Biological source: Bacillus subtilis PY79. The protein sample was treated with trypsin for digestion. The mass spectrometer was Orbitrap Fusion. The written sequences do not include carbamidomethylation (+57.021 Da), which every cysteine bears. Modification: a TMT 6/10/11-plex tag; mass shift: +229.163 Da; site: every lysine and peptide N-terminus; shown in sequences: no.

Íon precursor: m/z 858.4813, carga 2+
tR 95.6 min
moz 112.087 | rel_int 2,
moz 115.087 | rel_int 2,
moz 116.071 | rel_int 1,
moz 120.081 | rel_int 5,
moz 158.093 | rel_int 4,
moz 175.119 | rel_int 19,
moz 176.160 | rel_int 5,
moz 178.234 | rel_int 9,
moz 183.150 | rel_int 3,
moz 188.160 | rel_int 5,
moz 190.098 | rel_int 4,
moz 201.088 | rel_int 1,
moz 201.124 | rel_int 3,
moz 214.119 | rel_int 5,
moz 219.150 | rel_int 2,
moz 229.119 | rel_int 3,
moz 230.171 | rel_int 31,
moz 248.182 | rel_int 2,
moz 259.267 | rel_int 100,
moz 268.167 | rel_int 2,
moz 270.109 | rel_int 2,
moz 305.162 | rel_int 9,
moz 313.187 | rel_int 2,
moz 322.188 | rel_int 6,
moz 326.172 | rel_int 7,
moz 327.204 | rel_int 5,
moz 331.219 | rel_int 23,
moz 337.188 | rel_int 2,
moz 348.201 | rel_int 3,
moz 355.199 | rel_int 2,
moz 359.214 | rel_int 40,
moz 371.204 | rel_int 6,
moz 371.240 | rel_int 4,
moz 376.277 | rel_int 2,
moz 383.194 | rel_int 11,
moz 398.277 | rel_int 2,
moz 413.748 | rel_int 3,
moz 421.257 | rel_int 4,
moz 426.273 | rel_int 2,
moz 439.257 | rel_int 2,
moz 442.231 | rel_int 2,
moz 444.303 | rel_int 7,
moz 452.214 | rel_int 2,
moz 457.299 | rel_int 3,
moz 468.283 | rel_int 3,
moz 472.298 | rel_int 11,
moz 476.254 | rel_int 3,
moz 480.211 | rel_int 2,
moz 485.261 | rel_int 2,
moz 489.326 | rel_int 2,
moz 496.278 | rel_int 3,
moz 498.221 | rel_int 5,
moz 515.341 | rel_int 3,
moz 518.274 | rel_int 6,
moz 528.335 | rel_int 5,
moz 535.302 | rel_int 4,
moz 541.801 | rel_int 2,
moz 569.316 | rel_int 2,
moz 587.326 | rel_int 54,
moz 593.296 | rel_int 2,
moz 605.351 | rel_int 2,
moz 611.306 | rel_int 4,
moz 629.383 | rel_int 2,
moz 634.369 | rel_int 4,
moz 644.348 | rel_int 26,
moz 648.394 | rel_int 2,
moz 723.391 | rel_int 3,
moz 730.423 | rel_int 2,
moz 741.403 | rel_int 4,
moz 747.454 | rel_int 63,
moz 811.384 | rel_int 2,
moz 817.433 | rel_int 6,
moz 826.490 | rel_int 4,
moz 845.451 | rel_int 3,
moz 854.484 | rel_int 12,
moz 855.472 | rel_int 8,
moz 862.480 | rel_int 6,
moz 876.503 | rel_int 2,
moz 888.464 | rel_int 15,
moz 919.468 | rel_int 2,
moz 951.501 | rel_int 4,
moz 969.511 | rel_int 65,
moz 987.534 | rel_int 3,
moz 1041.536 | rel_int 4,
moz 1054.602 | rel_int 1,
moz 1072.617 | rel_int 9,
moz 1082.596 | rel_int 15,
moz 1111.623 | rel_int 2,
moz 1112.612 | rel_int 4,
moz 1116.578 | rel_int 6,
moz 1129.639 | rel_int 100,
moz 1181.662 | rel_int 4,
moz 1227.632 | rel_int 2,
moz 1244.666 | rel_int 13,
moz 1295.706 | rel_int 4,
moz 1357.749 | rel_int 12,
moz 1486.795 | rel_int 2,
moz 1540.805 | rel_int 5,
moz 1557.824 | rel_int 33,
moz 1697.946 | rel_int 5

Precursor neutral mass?
Computed: 1714.948 Da. Method: (m/z − 1.00728) × 2.

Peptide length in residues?
Residues: 13.

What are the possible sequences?
EIDGPIDIVNVFR 99%

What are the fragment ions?
112.087 [immonium R-NH3] | 120.081 [immonium F] | 158.093 [y1-NH3] | 175.119 [y1] | 201.124 [internal ID-CO] | 214.119 [internal VN] | 229.119 [internal ID] | 230.171 [tag ion] | 268.167 [internal GPI] | 270.109 [internal DGP] | 305.162 [y2-NH3] | 313.187 [internal VNV] | 322.188 [y2] | 326.172 [internal PID] | 327.204 [internal IVN] | 331.219 [a1] | 359.214 [b1] | 383.194 [internal IDGP] | 421.257 [y3] | 426.273 [internal IVNV] | 439.257 [internal PIDI] | 442.231 [internal DIVN] | 444.303 [a2] | 472.298 [b2] | 518.274 [y4-NH3] | 535.302 [y4] | 569.316 [b3-H2O] | 587.326 [b3] | 634.369 [y5] | 644.348 [b4] | 723.391 [b5-H2O] | 730.423 [y6-NH3] | 741.403 [b5] | 747.454 [y6] | 826.490 [a6] | 845.451 [y7-NH3] | 854.484 [b6] | 862.480 [y7] | 951.501 [b7-H2O] | 969.511 [b7] | 1054.602 [y9-H2O] | 1072.617 [y9] | 1082.596 [b8] | 1111.623 [y10-H2O] | 1112.612 [y10-NH3] | 1129.639 [y10] | 1181.662 [b9] | 1227.632 [y11-NH3] | 1244.666 [y11] | 1295.706 [b10] | 1357.749 [y12]

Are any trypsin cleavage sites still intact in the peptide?
Missed cleavages: none.

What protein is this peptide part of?
Uncharacterized protein YneT (yneT, Q45065), residues 67 to 79.

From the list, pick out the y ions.
y1, y2, y3, y4, y5, y6, y7, y9, y10, y11 and y12.

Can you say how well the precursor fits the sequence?
The m/z calculates to 858.4801, so the error is +1.4 ppm.